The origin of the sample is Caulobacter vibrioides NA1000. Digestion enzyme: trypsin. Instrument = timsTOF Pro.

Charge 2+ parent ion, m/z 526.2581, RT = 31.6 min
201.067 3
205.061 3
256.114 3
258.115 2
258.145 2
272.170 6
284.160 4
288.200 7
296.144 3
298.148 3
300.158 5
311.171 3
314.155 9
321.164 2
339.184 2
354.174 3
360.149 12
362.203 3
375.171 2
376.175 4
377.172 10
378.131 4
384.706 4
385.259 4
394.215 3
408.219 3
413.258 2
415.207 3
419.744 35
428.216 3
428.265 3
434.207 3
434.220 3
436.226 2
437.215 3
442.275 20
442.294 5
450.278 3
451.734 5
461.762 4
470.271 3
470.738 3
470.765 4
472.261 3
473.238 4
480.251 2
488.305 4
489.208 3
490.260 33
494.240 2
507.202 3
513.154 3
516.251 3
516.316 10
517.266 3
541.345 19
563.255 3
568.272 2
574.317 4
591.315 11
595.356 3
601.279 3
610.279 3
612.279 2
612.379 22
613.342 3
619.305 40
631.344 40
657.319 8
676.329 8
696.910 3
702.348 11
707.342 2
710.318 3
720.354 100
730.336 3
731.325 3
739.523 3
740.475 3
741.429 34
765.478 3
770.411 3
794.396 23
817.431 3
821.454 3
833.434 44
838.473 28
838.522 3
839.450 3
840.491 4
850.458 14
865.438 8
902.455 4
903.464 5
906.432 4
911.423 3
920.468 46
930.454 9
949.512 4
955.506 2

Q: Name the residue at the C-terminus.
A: Arginine, symbol R.

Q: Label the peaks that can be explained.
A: y6 720.354; y8 920.468; y7 833.434; y5 619.305; y4 490.260; y3-NH3 360.149; y6-H2O 702.348; y3 377.172; b3-H2O 314.155; b6-H2O 657.319; y8-H2O 2+ 451.734; y8-H2O 902.455; y4-NH3 473.238; b4-H2O 415.207; b2-H2O 201.067; y7-H2O 2+ 408.219

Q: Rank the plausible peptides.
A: MSLTELSDR
How sure: 99%
Also possible: none found
Looks chimeric with: ITPEAVGLPR/2 at m/z 526.81, with y2 272.170; y4 442.275; y5 541.345; y6 612.379; y7 741.429; y8 838.473